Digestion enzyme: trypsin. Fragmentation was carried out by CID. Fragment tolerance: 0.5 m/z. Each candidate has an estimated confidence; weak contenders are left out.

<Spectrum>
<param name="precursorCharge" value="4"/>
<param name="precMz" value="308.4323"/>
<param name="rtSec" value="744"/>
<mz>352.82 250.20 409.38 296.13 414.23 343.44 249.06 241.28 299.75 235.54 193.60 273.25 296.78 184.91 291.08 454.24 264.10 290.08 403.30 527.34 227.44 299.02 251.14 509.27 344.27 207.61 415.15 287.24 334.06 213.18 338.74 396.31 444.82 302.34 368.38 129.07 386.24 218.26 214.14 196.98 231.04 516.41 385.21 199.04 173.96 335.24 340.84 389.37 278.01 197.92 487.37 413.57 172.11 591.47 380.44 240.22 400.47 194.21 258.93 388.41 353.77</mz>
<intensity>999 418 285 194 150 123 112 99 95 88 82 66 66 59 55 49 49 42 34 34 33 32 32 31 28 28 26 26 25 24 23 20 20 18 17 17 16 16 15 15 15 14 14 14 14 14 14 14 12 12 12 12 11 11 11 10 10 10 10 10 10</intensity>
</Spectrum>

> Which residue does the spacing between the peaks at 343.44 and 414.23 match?
The residue matching the gap of 70.79 is alanine (A), residue mass 71.04.

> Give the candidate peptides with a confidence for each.
GREAILHVHAK
ID confidence: 99%
Other contenders: none close

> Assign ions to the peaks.
y6+++ = 235.54; y5++ = 296.13; b3 = 343.44; y6++ = 352.82; b4-H2O = 396.31; y7++ = 409.38; b4 = 414.23; b4 iso1 = 415.15; y4 = 454.24; b5 = 527.34

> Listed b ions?
b3, b4 and b5.

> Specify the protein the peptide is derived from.
ATP-dependent zinc metalloprotease FtsH (ftsH, A0A0H3KEJ6), residues 339 to 349.

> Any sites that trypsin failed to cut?
1 missed, following R2.

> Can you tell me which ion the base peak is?
m/z 352.82 = y6++; the last 6 residues (LHVHAK), charge 2+.